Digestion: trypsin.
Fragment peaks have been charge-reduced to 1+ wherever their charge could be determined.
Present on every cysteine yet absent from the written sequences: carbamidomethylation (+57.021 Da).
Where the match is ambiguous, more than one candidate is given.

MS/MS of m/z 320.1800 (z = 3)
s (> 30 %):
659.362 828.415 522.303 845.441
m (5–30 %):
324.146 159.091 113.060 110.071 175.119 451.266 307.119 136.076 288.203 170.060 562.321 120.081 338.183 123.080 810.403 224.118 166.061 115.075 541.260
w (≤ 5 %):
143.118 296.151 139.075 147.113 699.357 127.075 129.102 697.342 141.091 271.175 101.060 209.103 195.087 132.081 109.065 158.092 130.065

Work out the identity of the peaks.
175.119 -> y1 +R, 288.203 -> y2 +L, 451.266 -> y3 +Y, 522.303 -> y4 +A, 659.362 -> y5 +H, 845.441 -> y6 +W, 158.092 -> y1-NH3, 271.175 -> y2-NH3, 828.415 -> y6-NH3, 209.103 -> int. HA, 296.151 -> int. WH-CO, 324.146 -> int. WH, 110.071 -> imm. H, 136.076 -> imm. Y, 159.091 -> imm. W

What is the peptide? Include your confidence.
1) LWHAYLR 90%
2) WIHAYIR 10%

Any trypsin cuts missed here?
The peptide contains none.

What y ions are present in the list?
y1, y2, y3, y4, y5 and y6.